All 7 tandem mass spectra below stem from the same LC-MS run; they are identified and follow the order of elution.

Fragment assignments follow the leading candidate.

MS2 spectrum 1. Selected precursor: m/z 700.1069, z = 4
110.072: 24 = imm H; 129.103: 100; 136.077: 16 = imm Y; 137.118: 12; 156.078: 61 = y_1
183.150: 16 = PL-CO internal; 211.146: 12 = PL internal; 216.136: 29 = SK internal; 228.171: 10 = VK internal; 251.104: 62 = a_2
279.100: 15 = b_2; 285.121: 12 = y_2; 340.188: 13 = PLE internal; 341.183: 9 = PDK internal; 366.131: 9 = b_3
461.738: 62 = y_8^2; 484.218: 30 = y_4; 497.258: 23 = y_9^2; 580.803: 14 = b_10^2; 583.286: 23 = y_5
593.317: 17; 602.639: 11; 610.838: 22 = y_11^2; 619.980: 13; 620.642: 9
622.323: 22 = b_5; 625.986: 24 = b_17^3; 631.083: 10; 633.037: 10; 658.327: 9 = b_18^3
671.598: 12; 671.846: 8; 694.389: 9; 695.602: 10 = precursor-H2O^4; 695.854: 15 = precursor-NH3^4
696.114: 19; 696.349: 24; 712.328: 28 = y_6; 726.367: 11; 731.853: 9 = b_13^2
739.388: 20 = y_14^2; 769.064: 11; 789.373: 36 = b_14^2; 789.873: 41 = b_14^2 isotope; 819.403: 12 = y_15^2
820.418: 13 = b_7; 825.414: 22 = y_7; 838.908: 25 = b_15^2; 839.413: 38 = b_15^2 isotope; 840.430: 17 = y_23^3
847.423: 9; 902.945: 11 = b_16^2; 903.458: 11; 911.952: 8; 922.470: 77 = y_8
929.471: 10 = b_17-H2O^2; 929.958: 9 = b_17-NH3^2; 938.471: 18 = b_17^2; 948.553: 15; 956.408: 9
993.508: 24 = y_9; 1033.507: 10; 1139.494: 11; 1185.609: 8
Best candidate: DYSKKPTPDKC(cam)AADVKAPLEVAQEH
Match probability: 99%
Error: +8.3 ppm

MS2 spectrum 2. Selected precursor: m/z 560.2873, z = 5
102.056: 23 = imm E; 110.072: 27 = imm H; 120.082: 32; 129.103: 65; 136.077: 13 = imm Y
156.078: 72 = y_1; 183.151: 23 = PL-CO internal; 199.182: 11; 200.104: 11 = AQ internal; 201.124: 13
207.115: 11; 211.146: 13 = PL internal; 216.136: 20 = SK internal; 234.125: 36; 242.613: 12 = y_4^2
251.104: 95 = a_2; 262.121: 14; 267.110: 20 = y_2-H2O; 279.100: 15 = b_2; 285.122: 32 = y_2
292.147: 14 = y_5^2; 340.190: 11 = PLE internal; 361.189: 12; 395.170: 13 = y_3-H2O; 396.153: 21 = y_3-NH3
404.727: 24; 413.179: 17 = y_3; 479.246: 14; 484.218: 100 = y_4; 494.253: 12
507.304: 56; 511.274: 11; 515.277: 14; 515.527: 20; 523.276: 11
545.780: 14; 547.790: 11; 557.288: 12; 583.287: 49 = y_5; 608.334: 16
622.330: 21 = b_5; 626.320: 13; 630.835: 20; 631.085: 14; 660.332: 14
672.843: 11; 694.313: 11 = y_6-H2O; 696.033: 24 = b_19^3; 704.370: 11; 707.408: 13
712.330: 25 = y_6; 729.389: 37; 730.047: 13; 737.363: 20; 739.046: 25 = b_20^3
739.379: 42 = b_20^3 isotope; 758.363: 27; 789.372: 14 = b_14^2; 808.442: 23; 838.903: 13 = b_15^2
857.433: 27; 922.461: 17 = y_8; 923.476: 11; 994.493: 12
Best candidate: DYSKKPTPDKC(cam)AADVKAPLEVAQEH
Match probability: 99%
Error: +8.9 ppm

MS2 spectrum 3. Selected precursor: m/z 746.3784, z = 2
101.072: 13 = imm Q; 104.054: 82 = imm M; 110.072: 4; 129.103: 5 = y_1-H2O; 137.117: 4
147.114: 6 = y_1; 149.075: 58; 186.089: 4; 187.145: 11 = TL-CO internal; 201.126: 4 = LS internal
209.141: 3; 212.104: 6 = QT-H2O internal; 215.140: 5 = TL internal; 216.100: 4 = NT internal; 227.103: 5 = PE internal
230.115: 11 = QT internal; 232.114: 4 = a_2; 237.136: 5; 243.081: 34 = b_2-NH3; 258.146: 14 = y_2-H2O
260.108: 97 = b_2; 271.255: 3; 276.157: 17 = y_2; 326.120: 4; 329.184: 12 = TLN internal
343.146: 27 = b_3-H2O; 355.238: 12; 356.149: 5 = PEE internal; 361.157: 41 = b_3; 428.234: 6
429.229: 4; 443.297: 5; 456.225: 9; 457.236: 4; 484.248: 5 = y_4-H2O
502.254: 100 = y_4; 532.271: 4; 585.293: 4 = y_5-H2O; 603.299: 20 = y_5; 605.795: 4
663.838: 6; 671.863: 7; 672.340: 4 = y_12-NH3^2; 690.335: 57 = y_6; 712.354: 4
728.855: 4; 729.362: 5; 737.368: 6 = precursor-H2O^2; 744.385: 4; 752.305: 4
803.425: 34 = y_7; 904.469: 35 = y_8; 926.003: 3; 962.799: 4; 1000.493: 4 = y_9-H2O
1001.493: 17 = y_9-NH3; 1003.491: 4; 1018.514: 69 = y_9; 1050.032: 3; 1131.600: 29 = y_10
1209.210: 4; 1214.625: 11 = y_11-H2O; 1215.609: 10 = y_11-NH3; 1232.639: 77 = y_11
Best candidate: MQTLNTLSTPEEK
Match probability: 99%
Error: +9.1 ppm

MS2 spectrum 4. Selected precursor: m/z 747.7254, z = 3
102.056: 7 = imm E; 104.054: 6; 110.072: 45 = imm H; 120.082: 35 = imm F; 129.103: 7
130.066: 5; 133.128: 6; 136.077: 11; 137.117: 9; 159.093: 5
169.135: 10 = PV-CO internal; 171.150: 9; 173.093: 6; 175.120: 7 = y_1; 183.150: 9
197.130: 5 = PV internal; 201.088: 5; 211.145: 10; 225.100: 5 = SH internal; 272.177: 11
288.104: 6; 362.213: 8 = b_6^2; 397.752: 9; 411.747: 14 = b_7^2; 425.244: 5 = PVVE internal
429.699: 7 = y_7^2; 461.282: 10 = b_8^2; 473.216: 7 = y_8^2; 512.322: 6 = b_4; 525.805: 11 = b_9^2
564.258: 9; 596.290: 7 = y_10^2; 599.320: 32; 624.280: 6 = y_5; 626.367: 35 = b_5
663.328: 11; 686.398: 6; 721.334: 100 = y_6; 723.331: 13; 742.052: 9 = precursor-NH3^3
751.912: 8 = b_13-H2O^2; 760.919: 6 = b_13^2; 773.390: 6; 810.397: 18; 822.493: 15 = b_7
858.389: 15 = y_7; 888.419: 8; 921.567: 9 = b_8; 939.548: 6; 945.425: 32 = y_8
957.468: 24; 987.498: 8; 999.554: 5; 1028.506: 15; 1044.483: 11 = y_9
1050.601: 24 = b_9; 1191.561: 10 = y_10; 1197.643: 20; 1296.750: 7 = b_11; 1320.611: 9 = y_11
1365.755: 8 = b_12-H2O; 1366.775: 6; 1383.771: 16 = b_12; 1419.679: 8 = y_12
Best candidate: RELLNPVVEFVSHPSTTC(cam)R
Match probability: 99%
Error: +7.7 ppm

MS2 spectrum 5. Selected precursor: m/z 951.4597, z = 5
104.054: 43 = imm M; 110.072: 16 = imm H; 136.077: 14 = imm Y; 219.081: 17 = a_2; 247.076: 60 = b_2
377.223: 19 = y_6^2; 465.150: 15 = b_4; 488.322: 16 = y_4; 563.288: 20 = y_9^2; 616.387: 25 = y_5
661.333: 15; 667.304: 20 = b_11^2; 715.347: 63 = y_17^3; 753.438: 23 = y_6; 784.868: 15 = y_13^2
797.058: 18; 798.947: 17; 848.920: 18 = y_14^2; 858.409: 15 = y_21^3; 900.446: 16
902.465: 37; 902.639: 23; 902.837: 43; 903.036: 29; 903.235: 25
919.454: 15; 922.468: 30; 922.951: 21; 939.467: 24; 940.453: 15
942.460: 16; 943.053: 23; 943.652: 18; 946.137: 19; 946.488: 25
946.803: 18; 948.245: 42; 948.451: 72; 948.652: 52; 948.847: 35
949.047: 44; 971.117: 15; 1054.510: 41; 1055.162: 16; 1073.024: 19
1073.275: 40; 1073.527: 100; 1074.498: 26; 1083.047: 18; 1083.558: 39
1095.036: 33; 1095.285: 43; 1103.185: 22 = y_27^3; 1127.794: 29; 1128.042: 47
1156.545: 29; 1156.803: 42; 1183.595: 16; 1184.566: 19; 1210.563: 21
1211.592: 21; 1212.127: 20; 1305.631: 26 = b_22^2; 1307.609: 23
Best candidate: MDMSPLRPQNYLFGC(cam)ELKADKDYHFKVDNDENEHQLSLR
Match probability: 90%
Error: +9.7 ppm

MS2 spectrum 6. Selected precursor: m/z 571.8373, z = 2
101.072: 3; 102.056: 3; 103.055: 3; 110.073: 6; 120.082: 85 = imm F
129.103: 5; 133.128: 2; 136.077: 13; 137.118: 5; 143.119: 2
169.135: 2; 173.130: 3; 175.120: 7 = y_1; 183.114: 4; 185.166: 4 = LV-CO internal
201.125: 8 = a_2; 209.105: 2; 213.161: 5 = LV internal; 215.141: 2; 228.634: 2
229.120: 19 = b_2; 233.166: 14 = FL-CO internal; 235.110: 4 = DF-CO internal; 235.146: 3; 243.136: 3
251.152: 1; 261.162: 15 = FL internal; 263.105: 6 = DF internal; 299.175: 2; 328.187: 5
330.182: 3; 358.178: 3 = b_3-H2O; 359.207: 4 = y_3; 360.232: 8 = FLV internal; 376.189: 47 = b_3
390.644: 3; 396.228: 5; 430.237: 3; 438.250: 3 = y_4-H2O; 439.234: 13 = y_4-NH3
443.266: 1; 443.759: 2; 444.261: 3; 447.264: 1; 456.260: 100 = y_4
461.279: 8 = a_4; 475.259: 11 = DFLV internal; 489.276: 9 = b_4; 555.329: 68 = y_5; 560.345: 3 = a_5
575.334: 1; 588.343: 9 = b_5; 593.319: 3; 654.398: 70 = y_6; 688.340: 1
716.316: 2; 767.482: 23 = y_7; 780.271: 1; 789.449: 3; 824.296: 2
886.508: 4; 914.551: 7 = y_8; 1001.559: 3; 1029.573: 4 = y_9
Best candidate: LDFLVVPPSR
Match probability: 99%
Error: +9.2 ppm

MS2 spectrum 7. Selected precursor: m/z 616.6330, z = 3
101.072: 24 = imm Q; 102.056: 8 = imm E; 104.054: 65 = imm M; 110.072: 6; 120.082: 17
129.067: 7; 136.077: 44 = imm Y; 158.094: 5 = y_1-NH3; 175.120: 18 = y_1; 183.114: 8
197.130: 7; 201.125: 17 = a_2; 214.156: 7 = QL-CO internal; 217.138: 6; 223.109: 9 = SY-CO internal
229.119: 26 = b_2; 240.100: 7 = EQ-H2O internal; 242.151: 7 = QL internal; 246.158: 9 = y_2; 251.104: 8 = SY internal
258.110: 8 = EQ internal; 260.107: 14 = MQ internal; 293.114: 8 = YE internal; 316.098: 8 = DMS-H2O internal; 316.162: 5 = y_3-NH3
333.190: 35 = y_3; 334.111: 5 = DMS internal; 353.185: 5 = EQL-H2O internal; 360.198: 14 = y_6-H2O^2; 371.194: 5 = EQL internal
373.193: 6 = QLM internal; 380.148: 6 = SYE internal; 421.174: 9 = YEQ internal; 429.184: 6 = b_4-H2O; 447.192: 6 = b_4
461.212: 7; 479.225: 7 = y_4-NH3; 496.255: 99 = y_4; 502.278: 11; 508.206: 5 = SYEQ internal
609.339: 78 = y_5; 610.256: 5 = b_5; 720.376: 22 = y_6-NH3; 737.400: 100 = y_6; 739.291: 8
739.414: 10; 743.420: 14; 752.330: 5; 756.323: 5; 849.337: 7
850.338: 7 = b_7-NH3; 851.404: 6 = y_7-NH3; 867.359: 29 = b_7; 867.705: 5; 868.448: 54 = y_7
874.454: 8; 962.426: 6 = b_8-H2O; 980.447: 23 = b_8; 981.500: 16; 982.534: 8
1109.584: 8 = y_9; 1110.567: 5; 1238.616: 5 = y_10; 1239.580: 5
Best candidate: LDMSYEQLMQLYSAR
Match probability: 99%
Error: +9.6 ppm

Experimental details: Origin (species): Homo sapiens. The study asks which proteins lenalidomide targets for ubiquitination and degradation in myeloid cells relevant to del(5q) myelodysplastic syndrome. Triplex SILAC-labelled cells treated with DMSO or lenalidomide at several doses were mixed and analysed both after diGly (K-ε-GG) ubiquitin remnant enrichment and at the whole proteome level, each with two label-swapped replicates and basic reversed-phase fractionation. Experimental condition: extract: whole proteome; method: triplex SILAC (light/medium/heavy), basic reversed-phase fractionation, Q Exactive; silac mix: light DMSO, medium lenalidomide 1 uM, heavy lenalidomide 10 uM; fraction: 19. The data were collected using HCD fragmentation.